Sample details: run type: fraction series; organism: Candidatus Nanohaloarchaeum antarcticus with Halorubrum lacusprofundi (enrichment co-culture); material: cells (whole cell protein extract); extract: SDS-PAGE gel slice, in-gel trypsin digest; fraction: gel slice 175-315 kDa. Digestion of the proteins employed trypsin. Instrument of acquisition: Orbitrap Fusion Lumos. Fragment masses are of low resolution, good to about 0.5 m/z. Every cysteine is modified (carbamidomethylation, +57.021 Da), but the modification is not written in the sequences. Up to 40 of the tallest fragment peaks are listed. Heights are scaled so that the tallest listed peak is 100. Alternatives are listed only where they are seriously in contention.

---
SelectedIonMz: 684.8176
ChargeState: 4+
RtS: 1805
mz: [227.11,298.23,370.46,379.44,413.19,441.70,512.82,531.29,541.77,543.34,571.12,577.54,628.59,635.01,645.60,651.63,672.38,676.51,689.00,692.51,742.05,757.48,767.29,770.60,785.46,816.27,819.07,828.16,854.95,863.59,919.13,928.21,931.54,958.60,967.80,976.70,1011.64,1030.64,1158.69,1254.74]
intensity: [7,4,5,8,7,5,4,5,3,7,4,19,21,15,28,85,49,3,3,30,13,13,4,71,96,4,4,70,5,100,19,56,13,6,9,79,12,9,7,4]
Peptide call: ATRVDELPEADGVDDEGREYWTGR (very high, 99%)
Mods: none
Elemental formula: C115H174N34O44
Monoisotopic mass: 2735.2423 Da
Backbone bonds with an ion: 12 of 23
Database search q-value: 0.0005
Observed mass: 2735.241 Da
Order taken from the database: A1-D5, G17-R24
Marked peaks:
b8++ 441.70
y8++ 512.82
b10++ 541.77
b5 543.34
y9++ 577.54
y10++ 635.01
y17+++ 651.63
b6 672.38
y18+++ 689.00
y11++ 692.51
y12++ 742.05
a7 757.48
y13++ 770.60
b7 785.46
y14-H2O++ 819.07
y14++ 828.16
y15++ 863.59
y16-H2O++ 919.13
y16++ 928.21
y17-H2O++ or y17-NH3++ 967.80
y17++ 976.70
b9 1011.64
b12 1254.74